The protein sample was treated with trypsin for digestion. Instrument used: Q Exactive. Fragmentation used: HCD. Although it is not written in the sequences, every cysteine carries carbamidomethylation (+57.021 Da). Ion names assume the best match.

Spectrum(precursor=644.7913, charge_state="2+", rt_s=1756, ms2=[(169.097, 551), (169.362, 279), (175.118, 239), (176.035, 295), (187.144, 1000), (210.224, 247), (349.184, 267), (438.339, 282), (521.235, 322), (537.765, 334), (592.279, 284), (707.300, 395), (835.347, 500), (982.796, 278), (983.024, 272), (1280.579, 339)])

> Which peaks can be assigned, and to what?
* 175.118 = y1
* 349.184 = y3
* 521.235 = y5
* 592.279 = y6
* 707.300 = y7
* 835.347 = y8

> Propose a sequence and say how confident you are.
  GDPALQDAGDSSR | very high, 99%

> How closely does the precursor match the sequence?
The error is -0.8 ppm, given a calculated m/z of 644.7918.

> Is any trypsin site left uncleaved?
No missed cleavages.